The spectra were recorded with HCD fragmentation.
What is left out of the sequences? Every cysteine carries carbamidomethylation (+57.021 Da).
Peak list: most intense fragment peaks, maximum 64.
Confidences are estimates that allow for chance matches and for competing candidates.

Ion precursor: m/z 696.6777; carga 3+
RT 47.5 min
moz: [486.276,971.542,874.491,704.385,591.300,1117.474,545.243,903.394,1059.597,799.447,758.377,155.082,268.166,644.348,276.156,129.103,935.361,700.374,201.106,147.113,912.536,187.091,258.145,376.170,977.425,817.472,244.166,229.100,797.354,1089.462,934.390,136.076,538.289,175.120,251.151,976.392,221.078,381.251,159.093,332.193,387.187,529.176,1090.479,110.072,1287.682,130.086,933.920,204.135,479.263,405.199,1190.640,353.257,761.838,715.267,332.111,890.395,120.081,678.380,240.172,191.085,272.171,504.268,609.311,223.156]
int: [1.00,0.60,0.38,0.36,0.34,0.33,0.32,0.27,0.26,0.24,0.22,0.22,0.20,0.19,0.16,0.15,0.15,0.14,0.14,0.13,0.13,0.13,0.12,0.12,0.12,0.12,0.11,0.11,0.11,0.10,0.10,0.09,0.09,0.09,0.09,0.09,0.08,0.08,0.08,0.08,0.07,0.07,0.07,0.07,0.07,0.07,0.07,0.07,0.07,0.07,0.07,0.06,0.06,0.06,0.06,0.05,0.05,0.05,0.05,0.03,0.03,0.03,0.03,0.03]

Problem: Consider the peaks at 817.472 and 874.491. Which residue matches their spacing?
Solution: Between the peaks lies a gap of 57.019, matching glycine (G), for which the residue mass is 57.021.

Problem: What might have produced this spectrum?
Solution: {"RITDDGADCLPGLLSVEEK": "90%"}

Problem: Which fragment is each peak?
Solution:
y1-H2O	129.10
y1-NH3	130.09
y1	147.11
int PG	155.08
y2-H2O	258.15
int LPG	268.17
y2	276.16
int TDD	332.11
int LPGL	381.25
y3-H2O	387.19
y3	405.20
y4	504.27
y5	591.30
y6	704.39
y7	817.47
y8	874.49
y9	971.54

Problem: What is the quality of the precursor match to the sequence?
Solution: The theoretical m/z is 696.6808, which gives an error of -4.4 ppm.

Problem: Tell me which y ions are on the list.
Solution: y1, y2, y3, y4, y5, y6, y7, y8 and y9.